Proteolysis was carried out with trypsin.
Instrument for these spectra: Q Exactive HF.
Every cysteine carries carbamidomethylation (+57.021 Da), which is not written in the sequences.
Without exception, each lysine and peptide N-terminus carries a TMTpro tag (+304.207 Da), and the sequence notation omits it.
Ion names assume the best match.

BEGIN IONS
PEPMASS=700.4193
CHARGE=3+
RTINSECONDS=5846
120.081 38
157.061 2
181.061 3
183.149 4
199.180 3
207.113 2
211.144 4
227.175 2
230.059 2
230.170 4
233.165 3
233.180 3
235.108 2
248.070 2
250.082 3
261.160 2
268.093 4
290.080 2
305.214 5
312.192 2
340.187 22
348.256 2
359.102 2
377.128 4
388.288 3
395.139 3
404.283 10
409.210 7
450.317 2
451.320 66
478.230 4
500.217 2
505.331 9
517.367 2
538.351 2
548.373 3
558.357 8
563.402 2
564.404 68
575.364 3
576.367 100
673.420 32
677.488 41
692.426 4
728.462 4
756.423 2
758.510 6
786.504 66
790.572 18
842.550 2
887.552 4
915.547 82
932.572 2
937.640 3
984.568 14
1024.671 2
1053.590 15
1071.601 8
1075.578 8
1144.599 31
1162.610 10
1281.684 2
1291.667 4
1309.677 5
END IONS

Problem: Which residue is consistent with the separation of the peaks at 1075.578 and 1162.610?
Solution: The distance between the peaks is 87.032, which fits the residue mass of serine (S), 87.032.

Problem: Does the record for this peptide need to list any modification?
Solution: No, none.

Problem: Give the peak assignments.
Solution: 451.32 = y(1)+, 564.40 = y(2)+, 677.49 = y(3)+, 790.57 = y(4)+, 937.64 = y(5)+, 1024.67 = y(6)+, 404.28 = b(1)+, 505.33 = b(2)+, 576.37 = b(3)+, 673.42 = b(4)+, 786.50 = b(5)+, 915.55 = b(6)+, 1075.58 = b(7)+, 1162.61 = b(8)+, 1309.68 = b(9)+, 558.36 = b(3)-H2O+, 1144.60 = b(8)-H2O+, 1291.67 = b(9)-H2O+, 548.37 = a(3)+, 758.51 = a(5)+, 887.55 = a(6)+, 1281.68 = a(9)+, 183.15 = int PL-CO, 199.18 = int LL-CO, 207.11 = int SF-CO, 211.14 = int PL, 227.18 = int LL, 230.06 = int CS-H2O, 233.17 = int FL-CO, 235.11 = int SF, 248.07 = int CS, 261.16 = int FL, 290.08 = int EC, 340.19 = int PLE, 377.13 = int CSF-H2O, 395.14 = int CSF, 500.22 = int PLEC, 120.08 = imm. F, 305.21 = intact tag

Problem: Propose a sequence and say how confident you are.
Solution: VTAPLECSFLLLK (very strong, 99%)

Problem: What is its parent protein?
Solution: Zinc finger TRAF-type-containing protein 1 (Zftraf1, P0DW89), residues 330 to 342; number of other genes with the same peptide: 1.